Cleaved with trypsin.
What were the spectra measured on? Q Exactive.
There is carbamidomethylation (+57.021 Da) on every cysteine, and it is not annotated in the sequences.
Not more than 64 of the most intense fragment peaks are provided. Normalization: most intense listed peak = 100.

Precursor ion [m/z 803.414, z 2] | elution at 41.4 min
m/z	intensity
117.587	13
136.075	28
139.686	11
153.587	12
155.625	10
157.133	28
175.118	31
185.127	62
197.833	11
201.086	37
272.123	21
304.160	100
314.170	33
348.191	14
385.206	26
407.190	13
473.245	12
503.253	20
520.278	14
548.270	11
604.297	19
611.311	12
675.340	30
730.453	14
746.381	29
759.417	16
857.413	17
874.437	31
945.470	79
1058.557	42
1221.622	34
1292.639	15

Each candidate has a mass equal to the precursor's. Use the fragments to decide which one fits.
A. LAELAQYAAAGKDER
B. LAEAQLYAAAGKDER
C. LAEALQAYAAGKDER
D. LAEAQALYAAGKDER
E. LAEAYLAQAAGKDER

LAEAYLAQAAGKDER, choice E.

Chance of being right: 99%
Peaks accounted for: imm(Y) at 136.08, a2 at 157.13, y1 at 175.12, b2 at 185.13, int AE at 201.09, int AEA at 272.12, y2 at 304.16, b3 at 314.17, int AYL at 348.19, b4 at 385.21, y9++ at 473.25, a5 at 520.28, b5 at 548.27, y5 at 604.30, y11++ at 611.31, y6 at 675.34, y7 at 746.38, y8-NH3 at 857.41, y8 at 874.44, y9 at 945.47, y10 at 1058.56, y11 at 1221.62, y12 at 1292.64